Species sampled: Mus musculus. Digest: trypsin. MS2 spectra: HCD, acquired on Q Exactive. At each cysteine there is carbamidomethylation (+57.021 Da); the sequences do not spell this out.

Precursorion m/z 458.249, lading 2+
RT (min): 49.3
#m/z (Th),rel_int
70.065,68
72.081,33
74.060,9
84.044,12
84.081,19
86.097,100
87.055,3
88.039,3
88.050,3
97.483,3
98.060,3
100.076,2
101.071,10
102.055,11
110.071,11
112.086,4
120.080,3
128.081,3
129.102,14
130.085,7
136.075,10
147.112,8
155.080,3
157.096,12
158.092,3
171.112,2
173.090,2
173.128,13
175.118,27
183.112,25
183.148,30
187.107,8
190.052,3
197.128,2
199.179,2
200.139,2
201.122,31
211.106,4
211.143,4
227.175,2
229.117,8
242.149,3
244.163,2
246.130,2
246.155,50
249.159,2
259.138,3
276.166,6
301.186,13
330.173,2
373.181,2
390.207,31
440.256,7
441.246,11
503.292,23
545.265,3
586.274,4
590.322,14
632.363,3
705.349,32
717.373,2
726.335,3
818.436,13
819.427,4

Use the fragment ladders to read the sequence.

Precursor record: m/z 458.249 | charge 2+ | neutral mass 914.483 Da.

y ions, from the C-terminus, starting at water plus a proton (19.018):
y1 175.118: +156.100 = R
y2 276.166: +101.048 = T
y3 390.207: +114.041 = N
y4 503.292: +113.085 = L/I
y5 590.322: +87.030 = S
y6 705.349: +115.027 = D
y7 818.436: +113.087 = L/I
Subtract the last y ion from the whole peptide (MH+): 97.05 = P

Assigned peptide PLDSLNTR, theoretical mass 914.482 Da. The mass differences alone cannot distinguish L from I.

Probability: 99%
Labelled peaks: y1 175.12; y2 276.17; y3 390.21; y4 503.29; y5 590.32; y6 705.35; y7 818.44; b2 211.14; y1-NH3 158.09; y2-NH3 259.14; y3-NH3 373.18; a2 183.15; internal SL-CO 173.13; internal SL-H2O 183.11; internal SL 201.12; internal LD 229.12; immonium P 70.07; immonium T 74.06; immonium L/I 86.10; immonium N 87.06; immonium D 88.04; immonium R-NH3 112.09